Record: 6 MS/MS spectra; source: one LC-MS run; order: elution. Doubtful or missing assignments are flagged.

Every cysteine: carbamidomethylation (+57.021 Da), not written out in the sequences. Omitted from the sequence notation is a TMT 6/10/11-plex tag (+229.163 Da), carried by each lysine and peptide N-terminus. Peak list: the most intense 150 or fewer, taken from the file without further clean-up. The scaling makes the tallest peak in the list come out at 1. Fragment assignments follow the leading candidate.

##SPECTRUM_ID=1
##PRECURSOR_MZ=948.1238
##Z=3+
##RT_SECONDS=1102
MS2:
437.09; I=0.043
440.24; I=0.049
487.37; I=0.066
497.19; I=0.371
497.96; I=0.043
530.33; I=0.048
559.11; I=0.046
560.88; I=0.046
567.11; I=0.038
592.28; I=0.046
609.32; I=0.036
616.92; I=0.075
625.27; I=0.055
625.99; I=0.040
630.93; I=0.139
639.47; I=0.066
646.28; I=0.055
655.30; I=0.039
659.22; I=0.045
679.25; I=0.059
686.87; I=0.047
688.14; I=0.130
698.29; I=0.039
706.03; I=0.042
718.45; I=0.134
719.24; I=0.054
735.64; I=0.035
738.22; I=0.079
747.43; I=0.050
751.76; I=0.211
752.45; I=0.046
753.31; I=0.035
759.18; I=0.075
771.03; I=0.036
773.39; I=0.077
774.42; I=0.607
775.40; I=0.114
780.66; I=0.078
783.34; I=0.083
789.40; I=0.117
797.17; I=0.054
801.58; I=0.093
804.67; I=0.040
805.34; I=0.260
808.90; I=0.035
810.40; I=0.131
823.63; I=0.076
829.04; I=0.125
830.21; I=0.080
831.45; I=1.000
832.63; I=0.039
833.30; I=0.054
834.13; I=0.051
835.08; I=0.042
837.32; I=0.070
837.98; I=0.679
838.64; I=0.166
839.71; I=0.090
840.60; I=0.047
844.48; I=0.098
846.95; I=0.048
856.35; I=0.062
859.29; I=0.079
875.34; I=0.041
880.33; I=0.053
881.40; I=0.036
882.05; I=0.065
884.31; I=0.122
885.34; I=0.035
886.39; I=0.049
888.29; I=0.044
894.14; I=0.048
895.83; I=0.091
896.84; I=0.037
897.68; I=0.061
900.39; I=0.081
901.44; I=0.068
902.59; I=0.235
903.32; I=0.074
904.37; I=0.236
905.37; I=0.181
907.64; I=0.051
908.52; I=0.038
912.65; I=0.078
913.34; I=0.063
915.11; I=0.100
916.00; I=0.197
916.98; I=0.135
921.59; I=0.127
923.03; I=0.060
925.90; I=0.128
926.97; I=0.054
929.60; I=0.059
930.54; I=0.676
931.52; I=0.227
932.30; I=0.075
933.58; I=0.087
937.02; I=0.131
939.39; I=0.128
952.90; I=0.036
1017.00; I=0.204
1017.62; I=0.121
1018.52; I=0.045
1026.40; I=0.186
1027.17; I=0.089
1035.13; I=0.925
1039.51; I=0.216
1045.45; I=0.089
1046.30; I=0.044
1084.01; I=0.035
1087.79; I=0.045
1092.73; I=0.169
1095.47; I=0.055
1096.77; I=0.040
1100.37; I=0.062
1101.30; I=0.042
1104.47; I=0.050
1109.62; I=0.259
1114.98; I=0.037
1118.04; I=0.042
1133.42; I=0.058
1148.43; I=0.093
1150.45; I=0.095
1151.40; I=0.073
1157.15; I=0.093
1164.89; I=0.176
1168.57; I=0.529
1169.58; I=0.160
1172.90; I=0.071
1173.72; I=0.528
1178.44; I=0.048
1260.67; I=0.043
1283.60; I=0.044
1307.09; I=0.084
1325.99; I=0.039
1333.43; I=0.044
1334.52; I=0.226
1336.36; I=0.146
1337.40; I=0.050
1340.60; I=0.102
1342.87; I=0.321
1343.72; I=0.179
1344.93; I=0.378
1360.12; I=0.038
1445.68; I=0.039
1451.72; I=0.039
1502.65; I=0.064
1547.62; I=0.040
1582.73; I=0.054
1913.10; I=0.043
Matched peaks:
- 497.19: y4
- 530.33: b3
- 625.27: y5
- 630.93: b7²⁺
- 659.22: b4
- 688.14: b8²⁺
- 751.76: b9²⁺
- 774.42: b5
- 775.40: b5 13C
- 810.40: y7
- 829.04: b11-H2O²⁺
- 837.98: b11²⁺
- 856.35: y15²⁺
- 902.59: b12²⁺
- 1017.00: b14²⁺
- 1035.13: y16²⁺
- 1039.51: y9
- 1045.45: b15²⁺
- 1092.73: y17²⁺
- 1109.62: b16²⁺
- 1157.15: y18²⁺
- 1168.57: y10
- 1169.58: y10 13C
- 1173.72: b17²⁺
- 1260.67: b7
- 1283.60: y11
- 1334.52: b20²⁺
- 1340.60: y12
- 1502.65: b9
- 1582.73: y14
Best match: GNEEDKENQGDETQGQQPPQR (secure)
Mods: only the fixed ones; Theoretical neutral mass: 2841.3531 Da; Backbone bonds with an ion: 15 of 20; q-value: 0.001; Species: Homo sapiens; Peptide ends: one end was not made by the enzyme; Stretches of unproven order: G1-E3, T13-Q14, P18-Q20

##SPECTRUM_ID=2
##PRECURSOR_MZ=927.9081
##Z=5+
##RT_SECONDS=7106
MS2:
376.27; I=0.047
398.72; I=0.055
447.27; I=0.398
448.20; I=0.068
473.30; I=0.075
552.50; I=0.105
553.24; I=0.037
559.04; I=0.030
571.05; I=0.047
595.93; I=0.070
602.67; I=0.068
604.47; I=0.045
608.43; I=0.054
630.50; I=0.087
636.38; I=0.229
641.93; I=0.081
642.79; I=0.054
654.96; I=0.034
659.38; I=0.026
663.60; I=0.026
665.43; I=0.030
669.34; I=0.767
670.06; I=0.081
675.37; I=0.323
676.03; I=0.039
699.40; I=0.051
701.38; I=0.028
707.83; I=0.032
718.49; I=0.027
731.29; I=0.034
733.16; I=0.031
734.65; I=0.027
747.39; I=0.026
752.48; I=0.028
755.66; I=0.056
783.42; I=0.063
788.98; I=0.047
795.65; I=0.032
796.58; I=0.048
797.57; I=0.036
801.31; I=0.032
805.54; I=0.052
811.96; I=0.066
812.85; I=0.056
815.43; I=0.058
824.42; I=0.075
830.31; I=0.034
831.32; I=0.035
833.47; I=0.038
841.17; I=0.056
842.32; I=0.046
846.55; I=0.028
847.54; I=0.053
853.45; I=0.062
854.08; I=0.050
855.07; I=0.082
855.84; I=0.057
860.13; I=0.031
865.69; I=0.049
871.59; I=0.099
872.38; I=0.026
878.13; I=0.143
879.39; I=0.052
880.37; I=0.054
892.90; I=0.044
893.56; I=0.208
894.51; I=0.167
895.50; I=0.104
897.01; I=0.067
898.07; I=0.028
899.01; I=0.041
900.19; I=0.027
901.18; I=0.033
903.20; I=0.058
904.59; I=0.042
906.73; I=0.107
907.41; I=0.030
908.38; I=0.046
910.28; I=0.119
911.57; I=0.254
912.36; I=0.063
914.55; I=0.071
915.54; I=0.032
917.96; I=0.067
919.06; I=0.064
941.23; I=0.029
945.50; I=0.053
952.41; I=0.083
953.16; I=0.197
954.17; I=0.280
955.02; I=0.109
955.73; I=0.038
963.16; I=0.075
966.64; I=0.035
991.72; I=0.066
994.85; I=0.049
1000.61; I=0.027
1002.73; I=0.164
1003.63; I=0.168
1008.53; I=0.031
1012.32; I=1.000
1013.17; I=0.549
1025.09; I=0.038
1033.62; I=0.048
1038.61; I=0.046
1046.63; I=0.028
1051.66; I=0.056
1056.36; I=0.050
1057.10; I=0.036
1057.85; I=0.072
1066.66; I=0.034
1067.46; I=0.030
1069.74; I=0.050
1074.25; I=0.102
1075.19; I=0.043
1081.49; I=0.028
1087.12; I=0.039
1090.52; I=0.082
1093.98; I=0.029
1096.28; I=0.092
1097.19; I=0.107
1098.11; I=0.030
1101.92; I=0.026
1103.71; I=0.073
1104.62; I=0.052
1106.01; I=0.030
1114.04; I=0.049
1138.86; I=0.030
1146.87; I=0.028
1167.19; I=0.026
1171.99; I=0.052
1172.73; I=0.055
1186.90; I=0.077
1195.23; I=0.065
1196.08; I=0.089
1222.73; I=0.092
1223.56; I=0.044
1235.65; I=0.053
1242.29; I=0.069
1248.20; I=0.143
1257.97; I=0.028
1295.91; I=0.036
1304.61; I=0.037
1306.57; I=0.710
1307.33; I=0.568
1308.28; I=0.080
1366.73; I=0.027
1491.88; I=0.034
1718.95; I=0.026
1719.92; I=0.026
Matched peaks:
- 376.27: y1
- 447.27: y6²⁺
- 473.30: y2
- 552.50: y8²⁺
- 699.40: y4
- 796.58: y5
- 893.56: y6
- 952.41: y16²⁺
- 1002.73: y17²⁺
- 1012.32: b16²⁺
- 1096.28: b18²⁺
- 1103.71: y8
- 1104.62: y8 13C
- 1306.57: y24²⁺
Best match: EVEQPRPQDSNLSLTVPAPTVAATPQLVTSSSPLPPPEPK with an M+2 precursor (probable)
Mods: only the fixed ones; Theoretical neutral mass: 4632.5056 Da; Backbone bonds with an ion: 10 of 39; Species: Homo sapiens; Stretches of unproven order: E1-V16, P17-A18, P19-A23, P25-S32, P33-L34, P37-E38

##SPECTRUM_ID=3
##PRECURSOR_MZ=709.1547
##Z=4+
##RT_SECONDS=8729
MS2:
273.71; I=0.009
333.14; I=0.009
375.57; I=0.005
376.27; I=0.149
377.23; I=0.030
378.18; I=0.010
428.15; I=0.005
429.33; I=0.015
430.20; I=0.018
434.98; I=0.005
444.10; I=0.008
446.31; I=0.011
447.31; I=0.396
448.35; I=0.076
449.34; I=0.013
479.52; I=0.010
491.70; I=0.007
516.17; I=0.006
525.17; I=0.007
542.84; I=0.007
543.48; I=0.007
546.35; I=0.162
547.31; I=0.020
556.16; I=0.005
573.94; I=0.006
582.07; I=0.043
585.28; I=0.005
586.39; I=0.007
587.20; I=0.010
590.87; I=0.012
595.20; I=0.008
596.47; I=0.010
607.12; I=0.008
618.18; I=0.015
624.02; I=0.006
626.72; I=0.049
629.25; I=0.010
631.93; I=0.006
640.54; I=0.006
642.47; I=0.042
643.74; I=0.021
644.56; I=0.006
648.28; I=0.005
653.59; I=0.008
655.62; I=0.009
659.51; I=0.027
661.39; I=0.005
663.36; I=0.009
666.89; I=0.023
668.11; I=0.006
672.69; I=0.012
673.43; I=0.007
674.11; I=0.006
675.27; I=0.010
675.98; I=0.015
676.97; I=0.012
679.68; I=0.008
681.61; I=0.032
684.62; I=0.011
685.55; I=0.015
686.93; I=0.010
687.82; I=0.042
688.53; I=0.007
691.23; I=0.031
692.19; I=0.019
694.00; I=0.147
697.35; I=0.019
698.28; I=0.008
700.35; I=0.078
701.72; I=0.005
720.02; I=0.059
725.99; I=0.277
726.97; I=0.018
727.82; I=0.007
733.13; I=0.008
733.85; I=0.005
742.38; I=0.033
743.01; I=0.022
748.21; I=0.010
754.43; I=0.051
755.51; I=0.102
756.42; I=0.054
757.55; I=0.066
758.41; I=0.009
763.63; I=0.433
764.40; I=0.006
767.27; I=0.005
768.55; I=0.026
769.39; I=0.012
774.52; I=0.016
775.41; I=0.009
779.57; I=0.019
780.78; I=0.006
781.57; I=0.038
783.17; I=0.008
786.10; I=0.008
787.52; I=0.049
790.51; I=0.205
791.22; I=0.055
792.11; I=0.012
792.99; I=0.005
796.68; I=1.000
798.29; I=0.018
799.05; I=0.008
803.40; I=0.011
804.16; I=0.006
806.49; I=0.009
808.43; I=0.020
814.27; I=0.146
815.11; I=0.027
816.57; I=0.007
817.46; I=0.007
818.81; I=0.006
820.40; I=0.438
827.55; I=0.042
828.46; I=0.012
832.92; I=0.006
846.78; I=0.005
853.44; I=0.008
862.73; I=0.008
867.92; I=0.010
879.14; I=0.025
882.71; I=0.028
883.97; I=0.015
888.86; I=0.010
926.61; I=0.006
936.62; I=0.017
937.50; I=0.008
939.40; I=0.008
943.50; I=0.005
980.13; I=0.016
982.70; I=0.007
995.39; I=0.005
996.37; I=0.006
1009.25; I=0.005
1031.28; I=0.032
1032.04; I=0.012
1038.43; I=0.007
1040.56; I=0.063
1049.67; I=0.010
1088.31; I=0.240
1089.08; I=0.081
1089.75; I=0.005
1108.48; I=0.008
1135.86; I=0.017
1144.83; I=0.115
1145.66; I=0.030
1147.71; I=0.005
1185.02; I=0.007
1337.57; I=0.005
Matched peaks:
- 376.27: y1
- 377.23: y1 13C
- 447.31: y2
- 448.35: y2 13C
- 546.35: y3
- 547.31: y3 13C
- 659.51: y4
- 666.89: b11-H2O²⁺
- 742.38: y12²⁺
- 755.51: b5
- 756.42: b5 13C
- 768.55: b13²⁺
- 796.68: y5 or b21³⁺
- 827.55: y14²⁺
- 1088.31: b19²⁺
- 1144.83: b20²⁺
Best match: SLLVIPNTLAVNAAQDSTDLVAK + a sodium ion in place of a proton (+21.982 Da) (site open) (probable)
Species: Homo sapiens

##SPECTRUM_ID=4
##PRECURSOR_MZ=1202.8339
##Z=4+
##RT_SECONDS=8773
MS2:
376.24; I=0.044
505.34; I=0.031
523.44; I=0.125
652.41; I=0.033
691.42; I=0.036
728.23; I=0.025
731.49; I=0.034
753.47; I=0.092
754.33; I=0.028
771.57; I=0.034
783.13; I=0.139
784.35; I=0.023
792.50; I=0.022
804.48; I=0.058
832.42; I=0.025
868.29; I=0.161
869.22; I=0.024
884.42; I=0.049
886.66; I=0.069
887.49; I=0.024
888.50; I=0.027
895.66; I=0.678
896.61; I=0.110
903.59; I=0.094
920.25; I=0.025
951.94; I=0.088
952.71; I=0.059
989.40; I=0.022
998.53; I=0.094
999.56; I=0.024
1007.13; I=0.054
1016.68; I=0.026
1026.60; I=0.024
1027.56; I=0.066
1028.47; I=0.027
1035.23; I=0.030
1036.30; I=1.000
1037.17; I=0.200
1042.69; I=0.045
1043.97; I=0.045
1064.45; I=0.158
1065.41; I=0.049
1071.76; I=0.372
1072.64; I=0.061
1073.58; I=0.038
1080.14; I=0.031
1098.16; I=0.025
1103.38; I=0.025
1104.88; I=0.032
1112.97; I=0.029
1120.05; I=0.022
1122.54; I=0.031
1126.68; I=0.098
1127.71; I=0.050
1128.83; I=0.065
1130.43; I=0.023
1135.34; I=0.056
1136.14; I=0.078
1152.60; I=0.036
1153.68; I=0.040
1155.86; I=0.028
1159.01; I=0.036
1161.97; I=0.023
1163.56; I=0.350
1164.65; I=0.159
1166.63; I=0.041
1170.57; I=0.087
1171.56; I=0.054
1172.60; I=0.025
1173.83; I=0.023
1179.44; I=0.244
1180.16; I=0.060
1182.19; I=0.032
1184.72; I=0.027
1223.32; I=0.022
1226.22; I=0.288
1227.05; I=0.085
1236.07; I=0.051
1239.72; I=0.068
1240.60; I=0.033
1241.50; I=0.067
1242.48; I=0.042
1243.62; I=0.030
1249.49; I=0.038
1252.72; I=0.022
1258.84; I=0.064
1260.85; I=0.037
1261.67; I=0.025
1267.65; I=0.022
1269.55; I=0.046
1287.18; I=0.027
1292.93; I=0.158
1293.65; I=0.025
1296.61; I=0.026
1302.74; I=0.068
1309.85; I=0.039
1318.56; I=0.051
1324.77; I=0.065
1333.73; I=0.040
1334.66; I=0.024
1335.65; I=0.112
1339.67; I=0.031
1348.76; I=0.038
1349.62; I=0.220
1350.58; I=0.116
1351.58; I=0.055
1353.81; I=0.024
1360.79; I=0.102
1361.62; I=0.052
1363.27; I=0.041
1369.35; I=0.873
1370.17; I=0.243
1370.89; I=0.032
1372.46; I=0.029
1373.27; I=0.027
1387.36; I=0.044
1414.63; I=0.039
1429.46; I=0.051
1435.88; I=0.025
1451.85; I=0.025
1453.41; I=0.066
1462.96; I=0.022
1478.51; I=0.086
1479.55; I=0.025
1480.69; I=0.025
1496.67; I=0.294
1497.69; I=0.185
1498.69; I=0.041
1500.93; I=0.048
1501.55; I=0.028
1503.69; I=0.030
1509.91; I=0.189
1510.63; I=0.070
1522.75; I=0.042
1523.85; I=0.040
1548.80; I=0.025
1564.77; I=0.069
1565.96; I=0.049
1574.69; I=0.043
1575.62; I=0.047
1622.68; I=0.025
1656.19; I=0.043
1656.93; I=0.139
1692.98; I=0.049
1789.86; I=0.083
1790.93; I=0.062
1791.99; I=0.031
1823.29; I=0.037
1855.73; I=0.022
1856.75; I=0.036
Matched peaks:
- 376.24: y1
- 505.34: y2-H2O
- 523.44: y2
- 652.41: y3
- 753.47: y4
- 754.33: y4 13C
- 783.13: y11²⁺
- 868.29: b5
- 869.22: b5 13C
- 884.42: y5
- 895.66: y13²⁺
- 951.94: y14²⁺
- 998.53: y6
- 999.56: y6 13C
- 1036.30: y16²⁺
- 1064.45: b7
- 1065.41: b7 13C
- 1071.76: y17²⁺
- 1126.68: y7
- 1127.71: y7 13C
- 1163.56: b8
- 1164.65: b8 13C
- 1179.44: y19²⁺
- 1226.22: b19²⁺
- 1239.72: y8
- 1240.60: y8 13C
- 1292.93: y21²⁺
- 1349.62: b10
- 1350.58: b10 13C
- 1369.35: b22²⁺
- 1496.67: b11
- 1497.69: b11 13C
- 1509.91: b25²⁺
- 1564.77: y11
- 1565.96: y11 13C
- 1692.98: y12
- 1789.86: y13
- 1790.93: y13 13C
Best match: EM[Oxidation]DSCPVVGEFPCQNDINLSQAPALPQPEVIQNMTEFK with an M+1 precursor (probable)
Mods: oxidation on M2; Theoretical neutral mass: 4806.3055 Da; Backbone bonds with an ion: 21 of 37; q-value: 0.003; Species: Homo sapiens; Stretches of unproven order: E1-C5, P6-V7, G9-E10, P12-I17, N18-L19, S20-Q21, P23-A24, P28-V30

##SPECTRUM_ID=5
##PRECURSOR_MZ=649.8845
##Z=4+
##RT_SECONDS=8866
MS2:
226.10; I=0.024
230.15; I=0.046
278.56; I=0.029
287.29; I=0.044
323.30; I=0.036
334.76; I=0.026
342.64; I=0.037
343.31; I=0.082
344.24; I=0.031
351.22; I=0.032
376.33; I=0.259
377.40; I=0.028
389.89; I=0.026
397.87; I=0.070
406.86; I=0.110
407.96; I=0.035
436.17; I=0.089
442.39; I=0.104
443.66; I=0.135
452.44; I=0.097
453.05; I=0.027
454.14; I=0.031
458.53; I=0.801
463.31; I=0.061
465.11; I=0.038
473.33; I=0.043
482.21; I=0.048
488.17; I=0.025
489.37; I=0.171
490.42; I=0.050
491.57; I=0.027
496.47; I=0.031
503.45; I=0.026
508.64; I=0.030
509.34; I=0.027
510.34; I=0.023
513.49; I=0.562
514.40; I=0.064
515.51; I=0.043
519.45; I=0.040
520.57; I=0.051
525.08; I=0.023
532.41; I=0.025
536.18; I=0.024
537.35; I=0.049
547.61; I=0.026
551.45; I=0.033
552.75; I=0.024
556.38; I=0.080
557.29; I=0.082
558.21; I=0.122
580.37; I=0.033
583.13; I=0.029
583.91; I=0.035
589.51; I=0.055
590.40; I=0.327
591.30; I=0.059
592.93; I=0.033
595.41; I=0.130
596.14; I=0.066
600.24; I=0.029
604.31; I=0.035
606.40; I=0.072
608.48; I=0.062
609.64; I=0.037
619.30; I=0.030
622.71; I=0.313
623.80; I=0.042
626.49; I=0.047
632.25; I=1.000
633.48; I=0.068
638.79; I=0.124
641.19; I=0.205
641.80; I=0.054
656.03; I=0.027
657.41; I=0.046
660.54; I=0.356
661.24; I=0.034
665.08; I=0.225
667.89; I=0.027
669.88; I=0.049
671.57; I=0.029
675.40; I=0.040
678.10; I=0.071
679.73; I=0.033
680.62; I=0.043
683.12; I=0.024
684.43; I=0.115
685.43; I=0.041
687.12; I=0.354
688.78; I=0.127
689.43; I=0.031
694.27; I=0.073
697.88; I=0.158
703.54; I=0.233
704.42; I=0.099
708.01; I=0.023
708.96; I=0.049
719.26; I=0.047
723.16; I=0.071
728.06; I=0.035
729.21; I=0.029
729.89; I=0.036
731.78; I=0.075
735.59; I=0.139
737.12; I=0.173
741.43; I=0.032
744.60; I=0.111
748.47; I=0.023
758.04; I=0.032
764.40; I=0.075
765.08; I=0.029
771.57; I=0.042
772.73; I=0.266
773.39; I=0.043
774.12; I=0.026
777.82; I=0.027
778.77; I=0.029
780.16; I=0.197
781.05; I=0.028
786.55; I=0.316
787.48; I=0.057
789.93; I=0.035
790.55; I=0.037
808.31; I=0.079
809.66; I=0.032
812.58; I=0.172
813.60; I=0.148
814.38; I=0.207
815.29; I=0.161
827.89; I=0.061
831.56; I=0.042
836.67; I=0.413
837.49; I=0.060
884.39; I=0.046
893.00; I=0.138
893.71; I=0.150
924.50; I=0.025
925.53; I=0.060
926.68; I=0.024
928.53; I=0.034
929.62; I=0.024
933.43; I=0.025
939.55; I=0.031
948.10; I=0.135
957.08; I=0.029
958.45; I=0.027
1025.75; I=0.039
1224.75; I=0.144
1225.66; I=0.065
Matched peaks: no assignments
Best match: not identified

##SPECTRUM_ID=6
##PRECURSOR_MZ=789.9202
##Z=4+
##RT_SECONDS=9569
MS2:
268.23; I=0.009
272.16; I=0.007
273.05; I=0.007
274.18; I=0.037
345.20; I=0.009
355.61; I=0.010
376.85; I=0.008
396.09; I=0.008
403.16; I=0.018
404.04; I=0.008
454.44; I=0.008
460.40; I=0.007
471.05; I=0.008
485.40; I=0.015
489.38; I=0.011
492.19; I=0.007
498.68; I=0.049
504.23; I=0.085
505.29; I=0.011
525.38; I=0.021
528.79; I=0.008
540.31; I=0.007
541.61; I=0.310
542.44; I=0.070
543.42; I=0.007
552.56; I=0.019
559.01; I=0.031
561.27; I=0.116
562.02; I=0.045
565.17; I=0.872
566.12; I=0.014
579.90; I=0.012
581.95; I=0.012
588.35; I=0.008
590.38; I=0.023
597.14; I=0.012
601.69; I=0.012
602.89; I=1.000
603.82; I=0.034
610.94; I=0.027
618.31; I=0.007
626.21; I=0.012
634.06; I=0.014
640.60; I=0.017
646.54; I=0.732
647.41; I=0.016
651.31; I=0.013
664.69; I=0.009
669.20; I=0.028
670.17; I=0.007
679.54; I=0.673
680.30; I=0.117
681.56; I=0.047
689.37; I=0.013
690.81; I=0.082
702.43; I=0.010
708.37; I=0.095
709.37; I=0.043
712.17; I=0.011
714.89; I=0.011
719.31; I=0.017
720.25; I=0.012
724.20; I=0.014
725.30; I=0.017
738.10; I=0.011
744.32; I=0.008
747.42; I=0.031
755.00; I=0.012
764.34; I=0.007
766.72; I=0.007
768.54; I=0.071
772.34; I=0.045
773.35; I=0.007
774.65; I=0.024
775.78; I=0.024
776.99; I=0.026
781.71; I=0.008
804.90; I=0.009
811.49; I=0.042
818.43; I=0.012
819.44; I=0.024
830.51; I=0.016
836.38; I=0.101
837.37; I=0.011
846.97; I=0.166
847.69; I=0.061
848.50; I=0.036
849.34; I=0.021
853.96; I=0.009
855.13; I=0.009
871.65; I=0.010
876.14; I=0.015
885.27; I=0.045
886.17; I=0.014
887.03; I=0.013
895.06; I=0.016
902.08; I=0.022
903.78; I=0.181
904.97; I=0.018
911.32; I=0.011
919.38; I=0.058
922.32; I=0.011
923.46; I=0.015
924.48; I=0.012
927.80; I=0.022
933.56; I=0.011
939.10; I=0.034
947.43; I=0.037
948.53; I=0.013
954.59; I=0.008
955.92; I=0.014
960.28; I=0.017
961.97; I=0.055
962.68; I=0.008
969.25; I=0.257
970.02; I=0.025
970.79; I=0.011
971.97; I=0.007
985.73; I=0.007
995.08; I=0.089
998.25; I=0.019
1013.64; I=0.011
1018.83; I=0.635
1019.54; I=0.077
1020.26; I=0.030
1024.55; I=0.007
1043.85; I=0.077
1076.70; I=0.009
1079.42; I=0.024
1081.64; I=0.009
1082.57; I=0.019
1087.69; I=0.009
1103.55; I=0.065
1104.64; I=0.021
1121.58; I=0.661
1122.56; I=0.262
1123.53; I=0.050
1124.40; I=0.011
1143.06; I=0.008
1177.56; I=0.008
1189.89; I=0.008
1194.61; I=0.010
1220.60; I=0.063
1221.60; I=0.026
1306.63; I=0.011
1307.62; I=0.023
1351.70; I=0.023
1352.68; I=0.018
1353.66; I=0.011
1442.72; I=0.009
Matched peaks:
- 274.18: y2
- 504.23: y4
- 505.29: y4 13C
- 541.61: b7²⁺
- 561.27: y10²⁺
- 590.38: b8²⁺
- 610.94: y11²⁺
- 690.81: b10²⁺
- 708.37: y6
- 709.37: b4
- 768.54: y14²⁺
- 811.49: b12²⁺
- 819.44: y7-NH3
- 836.38: y7
- 837.37: y7 13C
- 846.97: b13²⁺
- 903.78: b14²⁺
- 969.25: b15²⁺
- 1018.83: b16²⁺
- 1103.55: y10-H2O
- 1104.64: y10-H2O 13C
- 1121.58: y10
- 1122.56: y10 13C
- 1220.60: y11
- 1221.60: y11 13C
Best match: N[Deamidated]HVQPYIPSILEALMVPTSQGFTEVR (favoured); NHVQ[Deamidated]PYIPSILEALMVPTSQGFTEVR (outside chance)
These differ only in where the modification sits.
Species: Homo sapiens

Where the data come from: organism=Homo sapiens. The sample: fraction: 2. The peptides come from proteins digested with trypsin. The peptide ions were fragmented by CID; the mass spectrometer was Orbitrap Fusion Lumos. Fragment tolerance: 0.5 m/z.